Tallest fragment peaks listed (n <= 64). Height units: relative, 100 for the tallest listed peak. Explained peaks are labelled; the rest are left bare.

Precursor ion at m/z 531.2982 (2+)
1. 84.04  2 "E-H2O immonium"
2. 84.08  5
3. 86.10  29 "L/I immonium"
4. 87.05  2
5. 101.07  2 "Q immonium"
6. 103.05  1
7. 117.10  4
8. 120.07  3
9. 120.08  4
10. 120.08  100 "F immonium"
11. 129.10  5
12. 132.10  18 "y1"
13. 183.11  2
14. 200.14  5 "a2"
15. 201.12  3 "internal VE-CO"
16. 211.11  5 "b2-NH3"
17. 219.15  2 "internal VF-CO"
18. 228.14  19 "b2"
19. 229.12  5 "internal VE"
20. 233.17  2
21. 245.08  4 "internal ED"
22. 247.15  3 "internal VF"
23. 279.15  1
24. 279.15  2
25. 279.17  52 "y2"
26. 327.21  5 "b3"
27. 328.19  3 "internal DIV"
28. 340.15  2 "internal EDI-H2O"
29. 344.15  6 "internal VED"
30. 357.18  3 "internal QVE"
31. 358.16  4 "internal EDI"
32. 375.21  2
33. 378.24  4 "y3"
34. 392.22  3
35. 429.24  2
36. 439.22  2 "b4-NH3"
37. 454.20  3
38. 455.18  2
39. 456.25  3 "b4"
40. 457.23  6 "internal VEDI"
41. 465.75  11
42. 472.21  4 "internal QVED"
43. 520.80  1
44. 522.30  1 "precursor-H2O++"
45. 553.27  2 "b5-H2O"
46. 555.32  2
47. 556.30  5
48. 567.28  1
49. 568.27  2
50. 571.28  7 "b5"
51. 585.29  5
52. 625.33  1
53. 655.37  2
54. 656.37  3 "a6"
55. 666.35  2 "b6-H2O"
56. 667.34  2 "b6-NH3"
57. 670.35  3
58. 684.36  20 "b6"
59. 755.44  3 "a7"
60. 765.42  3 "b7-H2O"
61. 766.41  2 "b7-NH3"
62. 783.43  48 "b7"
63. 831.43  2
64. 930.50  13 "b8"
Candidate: VQVEDIVFL (confidence 99%)
Formula: C50H80N10O15 | Precursor error: +1.3 ppm | Cleavages seen: 7 of 8 | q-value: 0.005 | Species: Homo sapiens | Precursor neutral mass: 1060.582 Da | Order taken from the database: V1-Q2

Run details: The sample analysed here came from Homo sapiens. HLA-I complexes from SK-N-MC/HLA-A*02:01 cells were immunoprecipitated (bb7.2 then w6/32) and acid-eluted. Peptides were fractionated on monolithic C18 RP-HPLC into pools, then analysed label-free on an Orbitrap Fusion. Conditions of this sample: run type: fraction series; strain: SK-N-MC expressing HLA-A*02:01; material: cells; health: Ewing sarcoma; treatment: interferon gamma; dose: 100 IU/mL; time: 24 h; extract: HLA class I peptides (bb7.2 immunoprecipitation); fraction: 7. No digest: the peptides were measured without adding a protease. The spectra come from Orbitrap Fusion, and fragmentation was by HCD.